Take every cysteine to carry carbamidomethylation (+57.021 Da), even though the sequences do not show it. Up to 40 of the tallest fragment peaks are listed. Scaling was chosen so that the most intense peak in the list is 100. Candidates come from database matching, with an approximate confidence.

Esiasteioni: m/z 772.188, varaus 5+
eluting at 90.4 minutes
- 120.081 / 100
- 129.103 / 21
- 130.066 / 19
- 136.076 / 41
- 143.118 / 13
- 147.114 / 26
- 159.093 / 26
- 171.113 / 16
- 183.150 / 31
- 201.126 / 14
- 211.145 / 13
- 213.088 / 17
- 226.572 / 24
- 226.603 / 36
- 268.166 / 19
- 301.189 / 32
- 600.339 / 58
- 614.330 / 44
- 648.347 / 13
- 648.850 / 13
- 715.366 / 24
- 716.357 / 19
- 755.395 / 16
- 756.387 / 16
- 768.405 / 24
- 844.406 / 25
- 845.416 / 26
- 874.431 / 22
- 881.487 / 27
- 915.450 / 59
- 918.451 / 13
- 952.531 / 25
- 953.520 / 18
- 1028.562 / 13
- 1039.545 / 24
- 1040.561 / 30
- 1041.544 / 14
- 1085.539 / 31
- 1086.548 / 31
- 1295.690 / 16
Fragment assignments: 147.11: y(1) +K, 600.34: y(5), 715.37: y(6) +D, 844.41: y(7) +E, 915.45: y(8) +A, 1085.54: y(10) +GL, 1295.69: y(12) +PL, 648.35: y(12)++, 614.33: b(5), 768.41: b(7) +PG, 881.49: b(8) +L, 952.53: b(9) +A, 1039.55: b(10) +S, 129.10: y(1)-H2O, 755.40: b(14)-H2O++, 143.12: internal-GL-CO, 171.11: internal-GL, 183.15: internal-LP-CO, 201.13: internal-SL, 211.15: internal-LP, 213.09: internal-PD, 268.17: internal-LPG, 120.08: immonium F, 136.08: immonium Y, 159.09: immonium W, 648.85: y(12)++ isotope, 845.42: y(7) isotope, 1086.55: y(10) isotope
Best match: KGEWLPGLASPDYLTGSLAGDNGFDPLGLAEDPENLK
Assignment confidence: high
Could also be: none in contention
Formula: C173H262N42O58
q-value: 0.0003
Taxon: Arabidopsis thaliana
Observed mass: 3855.904 Da
Order not fixed by the main ion series: K1-L5, P6-G7, P11-D25, P26-L27, G28-L29, P33-L36

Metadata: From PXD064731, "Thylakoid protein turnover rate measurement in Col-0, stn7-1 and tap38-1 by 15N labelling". The sample under study is from Arabidopsis thaliana. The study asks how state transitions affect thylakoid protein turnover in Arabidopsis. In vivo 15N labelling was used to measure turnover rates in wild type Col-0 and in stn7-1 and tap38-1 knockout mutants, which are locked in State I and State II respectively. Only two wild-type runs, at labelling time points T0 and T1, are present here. Sample conditions: strain: Col-0; genotype: wild type; treatment: 15N metabolic labelling. Protease: trypsin. The spectra come from Orbitrap Exploris 240, and fragmentation was by HCD.